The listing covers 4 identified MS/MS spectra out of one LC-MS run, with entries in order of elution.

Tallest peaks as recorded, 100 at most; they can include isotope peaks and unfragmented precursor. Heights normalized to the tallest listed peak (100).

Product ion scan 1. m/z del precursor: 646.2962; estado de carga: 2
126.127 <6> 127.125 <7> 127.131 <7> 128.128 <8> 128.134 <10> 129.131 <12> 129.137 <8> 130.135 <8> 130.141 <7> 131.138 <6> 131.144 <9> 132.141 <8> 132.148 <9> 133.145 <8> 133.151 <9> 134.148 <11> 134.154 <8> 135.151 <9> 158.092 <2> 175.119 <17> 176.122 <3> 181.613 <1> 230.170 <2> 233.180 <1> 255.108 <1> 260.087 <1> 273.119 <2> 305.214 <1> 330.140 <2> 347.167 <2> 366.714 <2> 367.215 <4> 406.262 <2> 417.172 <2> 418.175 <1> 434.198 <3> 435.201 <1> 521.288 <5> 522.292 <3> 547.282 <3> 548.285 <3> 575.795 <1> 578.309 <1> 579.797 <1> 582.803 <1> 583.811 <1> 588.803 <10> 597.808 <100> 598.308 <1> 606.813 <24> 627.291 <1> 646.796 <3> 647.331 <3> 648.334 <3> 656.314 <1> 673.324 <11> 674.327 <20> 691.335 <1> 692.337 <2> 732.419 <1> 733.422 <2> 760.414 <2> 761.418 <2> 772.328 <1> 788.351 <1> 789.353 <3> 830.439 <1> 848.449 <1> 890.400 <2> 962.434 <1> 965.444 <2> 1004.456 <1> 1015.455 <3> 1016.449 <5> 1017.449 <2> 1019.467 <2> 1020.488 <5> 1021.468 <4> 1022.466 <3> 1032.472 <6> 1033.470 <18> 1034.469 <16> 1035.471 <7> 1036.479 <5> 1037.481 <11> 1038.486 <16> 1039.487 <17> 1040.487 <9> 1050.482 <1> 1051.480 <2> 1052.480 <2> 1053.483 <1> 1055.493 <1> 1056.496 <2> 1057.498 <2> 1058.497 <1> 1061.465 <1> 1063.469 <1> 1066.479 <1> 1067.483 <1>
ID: [TMTpro]-TDGS[Phospho]ISGDR, 99%
Theoretical neutral mass: 1290.5778 Da | Precursor error: +0.1 ppm | Intensity explained: 38% | Residues whose order the peaks leave open: G7-D8
Peaks accounted for: reporter = 126.127, reporter = 127.125, reporter = 127.131, reporter = 128.128, reporter = 128.134, reporter = 129.131, reporter = 129.137, reporter = 130.135, reporter = 130.141, reporter = 131.138, reporter = 131.144, reporter = 132.141, reporter = 132.148, reporter = 133.145, reporter = 133.151, reporter = 134.148, reporter = 134.154, reporter = 135.151, y1-NH3 = 158.092, y1 = 175.119, y1 iso1 = 176.122, y2-NH3 = 273.119, cleaved tag = 305.214, y3-NH3 = 330.140, y3 = 347.167, b1 = 406.262, y4-NH3 = 417.172, y4-NH3 iso1 = 418.175, y4 = 434.198, y4 iso1 = 435.201, b2 = 521.288, b2 iso1 = 522.292, y5 = 547.282, b3 = 578.309, y7-H3PO4 = 673.324, b5-H3PO4 = 760.414, y8-H3PO4 = 788.351

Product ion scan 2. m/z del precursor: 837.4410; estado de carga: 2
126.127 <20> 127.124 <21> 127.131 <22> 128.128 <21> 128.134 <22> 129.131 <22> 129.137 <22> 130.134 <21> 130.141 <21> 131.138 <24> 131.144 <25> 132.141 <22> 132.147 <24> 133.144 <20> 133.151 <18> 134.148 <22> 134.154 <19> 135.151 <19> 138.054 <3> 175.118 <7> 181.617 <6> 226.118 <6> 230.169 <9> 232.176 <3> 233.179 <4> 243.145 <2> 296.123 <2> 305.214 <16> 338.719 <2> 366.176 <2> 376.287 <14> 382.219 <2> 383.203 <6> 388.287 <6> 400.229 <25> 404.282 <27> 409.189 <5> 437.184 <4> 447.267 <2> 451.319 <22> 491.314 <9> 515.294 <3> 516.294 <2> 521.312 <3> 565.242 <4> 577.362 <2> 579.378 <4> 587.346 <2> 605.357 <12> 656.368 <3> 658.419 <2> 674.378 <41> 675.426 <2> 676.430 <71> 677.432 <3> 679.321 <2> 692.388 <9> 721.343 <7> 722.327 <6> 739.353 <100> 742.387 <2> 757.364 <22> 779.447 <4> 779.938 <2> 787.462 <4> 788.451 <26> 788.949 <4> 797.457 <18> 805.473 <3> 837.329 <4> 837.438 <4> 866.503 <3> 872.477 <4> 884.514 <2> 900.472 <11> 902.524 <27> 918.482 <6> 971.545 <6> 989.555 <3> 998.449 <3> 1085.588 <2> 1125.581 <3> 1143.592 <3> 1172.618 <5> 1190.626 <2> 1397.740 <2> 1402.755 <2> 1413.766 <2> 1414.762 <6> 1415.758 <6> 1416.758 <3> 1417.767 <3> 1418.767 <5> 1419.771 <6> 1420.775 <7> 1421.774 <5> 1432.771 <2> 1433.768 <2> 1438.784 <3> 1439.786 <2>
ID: [TMTpro]-VSNS[Phospho]PEPQK[TMTpro], 99%
Theoretical neutral mass: 1672.8682 Da | Precursor error: -0.5 ppm | Intensity explained: 67% | Residues whose order the peaks leave open: none
Peaks accounted for: reporter = 126.127, reporter = 127.124, reporter = 127.131, reporter = 128.128, reporter = 128.134, reporter = 129.131, reporter = 129.137, reporter = 130.134, reporter = 130.141, reporter = 131.138, reporter = 131.144, reporter = 132.141, reporter = 132.147, reporter = 133.144, reporter = 133.151, reporter = 134.148, reporter = 134.154, reporter = 135.151, internal PQ = 226.118, cleaved tag = 305.214, a1 = 376.287, b1 = 404.282, y1 = 451.319, b2 = 491.314, a3 = 577.362, y2 = 579.378, b3-H2O = 587.346, b3 = 605.357, y3-H2O = 658.419, b4-H3PO4 = 674.378, y3 = 676.430, y3 iso1 = 677.432, y4-H2O = 787.462, p-H3PO4++ = 788.451, p-H3PO4++ iso1 = 788.949, y4 = 805.473, p++ = 837.438, y5-H2O = 884.514, b6-H3PO4 = 900.472, y5 = 902.524, y6-H3PO4 = 971.545, b6 = 998.449, y7-H3PO4 = 1085.588, b8-H3PO4 = 1125.581, y8-H3PO4 = 1172.618

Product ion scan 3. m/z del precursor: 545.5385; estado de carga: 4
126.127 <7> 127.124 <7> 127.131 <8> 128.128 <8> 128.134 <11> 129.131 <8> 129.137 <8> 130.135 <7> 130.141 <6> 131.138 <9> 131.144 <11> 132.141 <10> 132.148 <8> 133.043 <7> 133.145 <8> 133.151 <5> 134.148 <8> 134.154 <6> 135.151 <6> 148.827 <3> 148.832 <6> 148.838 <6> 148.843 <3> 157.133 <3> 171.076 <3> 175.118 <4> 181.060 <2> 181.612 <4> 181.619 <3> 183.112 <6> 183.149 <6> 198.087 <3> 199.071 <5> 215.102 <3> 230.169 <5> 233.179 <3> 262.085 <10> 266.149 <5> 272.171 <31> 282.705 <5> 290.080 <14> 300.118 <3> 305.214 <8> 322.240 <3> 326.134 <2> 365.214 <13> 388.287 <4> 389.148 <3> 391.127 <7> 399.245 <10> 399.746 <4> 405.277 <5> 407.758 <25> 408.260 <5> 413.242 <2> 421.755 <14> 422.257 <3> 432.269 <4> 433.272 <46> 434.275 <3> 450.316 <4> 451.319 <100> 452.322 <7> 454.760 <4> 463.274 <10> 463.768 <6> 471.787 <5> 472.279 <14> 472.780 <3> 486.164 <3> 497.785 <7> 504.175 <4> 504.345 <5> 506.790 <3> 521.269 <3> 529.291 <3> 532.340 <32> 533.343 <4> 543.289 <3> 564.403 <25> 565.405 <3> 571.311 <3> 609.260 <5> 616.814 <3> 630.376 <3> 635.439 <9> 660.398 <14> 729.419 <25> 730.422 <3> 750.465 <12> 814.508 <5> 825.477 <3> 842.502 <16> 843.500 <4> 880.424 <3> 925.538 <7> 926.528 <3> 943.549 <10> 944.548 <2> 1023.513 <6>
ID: [TMTpro]-QVQS[Phospho]LTC[Carbamidomethyl]EVDALK[TMTpro], 99%
Theoretical neutral mass: 2178.1253 Da | Precursor error: -0.2 ppm | Intensity explained: 64% | Residues whose order the peaks leave open: S4-V9
Peaks accounted for: reporter = 126.127, reporter = 127.124, reporter = 127.131, reporter = 128.128, reporter = 128.134, reporter = 129.131, reporter = 129.137, reporter = 130.135, reporter = 130.141, reporter = 131.138, reporter = 131.144, reporter = 132.141, reporter = 132.148, immonium C(cam) = 133.043, reporter = 133.145, reporter = 133.151, reporter = 134.148, reporter = 134.154, reporter = 135.151, internal VD = 215.102, internal TC[Carbamidomethyl] = 262.085, y2++ = 282.705, internal C[Carbamidomethyl]E = 290.080, cleaved tag = 305.214, internal C[Carbamidomethyl]EV = 389.148, internal TC[Carbamidomethyl]E = 391.127, a1 = 405.277, b1 = 433.272, b1 iso1 = 434.275, y1 = 451.319, y1 iso1 = 452.322, internal C[Carbamidomethyl]EVD = 504.175, a2 = 504.345, b2 = 532.340, b2 iso1 = 533.343, y2 = 564.403, y2 iso1 = 565.405, y3 = 635.439, b3 = 660.398, b4-H3PO4 = 729.419, b4-H3PO4 iso1 = 730.422, y4 = 750.465, b5-H3PO4 = 842.502, b5-H3PO4 iso1 = 843.500, b6-H3PO4 = 943.549, b6-H3PO4 iso1 = 944.548, b6-H2O = 1023.513

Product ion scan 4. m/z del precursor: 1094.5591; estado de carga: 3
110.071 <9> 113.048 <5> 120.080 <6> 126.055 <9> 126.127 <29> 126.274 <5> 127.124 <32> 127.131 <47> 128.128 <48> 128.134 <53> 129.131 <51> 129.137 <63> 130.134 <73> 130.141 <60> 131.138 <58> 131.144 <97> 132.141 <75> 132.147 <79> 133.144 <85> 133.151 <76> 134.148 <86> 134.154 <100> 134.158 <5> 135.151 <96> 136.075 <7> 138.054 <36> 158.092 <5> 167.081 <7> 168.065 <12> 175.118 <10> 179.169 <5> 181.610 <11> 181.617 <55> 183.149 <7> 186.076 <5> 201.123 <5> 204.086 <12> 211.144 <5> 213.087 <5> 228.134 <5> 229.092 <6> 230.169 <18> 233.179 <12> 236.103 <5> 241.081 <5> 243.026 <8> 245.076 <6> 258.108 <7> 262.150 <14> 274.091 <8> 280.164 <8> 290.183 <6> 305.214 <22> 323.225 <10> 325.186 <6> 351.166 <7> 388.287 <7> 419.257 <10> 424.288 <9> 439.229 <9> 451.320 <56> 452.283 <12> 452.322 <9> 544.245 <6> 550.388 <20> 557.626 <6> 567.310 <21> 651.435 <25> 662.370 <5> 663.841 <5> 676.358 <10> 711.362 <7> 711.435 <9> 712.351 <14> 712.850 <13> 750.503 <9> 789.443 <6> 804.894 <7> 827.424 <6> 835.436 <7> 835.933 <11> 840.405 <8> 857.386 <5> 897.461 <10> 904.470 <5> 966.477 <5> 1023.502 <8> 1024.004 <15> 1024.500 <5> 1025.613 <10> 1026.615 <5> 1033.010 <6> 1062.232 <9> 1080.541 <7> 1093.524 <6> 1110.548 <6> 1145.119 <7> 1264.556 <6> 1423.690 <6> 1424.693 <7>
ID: [TMTpro]-FDGSENRPFS[Phospho]PSPLNNISSTVTVK[TMTpro], 95%; or [TMTpro]-FDGSENRPFSPS[Phospho]PLNNISSTVTVK[TMTpro], 5%
Positional isomers that this scan does not fully resolve.
Theoretical neutral mass: 3280.6626 Da | Precursor error: -2.2 ppm | Intensity explained: 75% | Residues whose order the peaks leave open: G3-S4, N6-R7, P8-I17, S18-T20
Peaks accounted for (best match): immonium F = 120.080, reporter = 126.127, reporter = 127.124, reporter = 127.131, reporter = 128.128, reporter = 128.134, reporter = 129.131, reporter = 129.137, reporter = 130.134, reporter = 130.141, reporter = 131.138, reporter = 131.144, reporter = 132.141, reporter = 132.147, reporter = 133.144, reporter = 133.151, reporter = 134.148, reporter = 134.154, reporter = 134.158, reporter = 135.151, cleaved tag = 305.214, internal PLN = 325.186, a1 = 424.288, internal PLNN = 439.229, y1 = 451.320, b1 = 452.283, y1 iso1 = 452.322, y2 = 550.388, b2 = 567.310, y3 = 651.435, b4 = 711.362, b10-H3PO4++ = 712.351, b10-H3PO4++ iso1 = 712.850, y4 = 750.503, b5 = 840.405, b15-H3PO4++ = 966.477, b16-H3PO4++ = 1023.502, b16-H3PO4++ iso1 = 1024.004, b16-H3PO4++ iso2 = 1024.500, y7 = 1025.613, y7 iso1 = 1026.615, b7 = 1110.548, b10-H3PO4 = 1423.690, b10-H3PO4 iso1 = 1424.693

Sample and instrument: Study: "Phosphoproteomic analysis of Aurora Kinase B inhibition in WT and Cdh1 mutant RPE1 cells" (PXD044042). Taxonomy: Homo sapiens. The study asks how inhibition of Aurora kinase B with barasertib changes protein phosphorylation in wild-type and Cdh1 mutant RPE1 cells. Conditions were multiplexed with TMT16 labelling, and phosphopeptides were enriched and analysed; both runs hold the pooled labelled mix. The sample: strain: RPE1; material: cells; tmt mix: wild type and Cdh1 mutant, barasertib and untreated. Protease for the digest: trypsin. Data were collected with HCD fragmentation on Orbitrap Eclipse.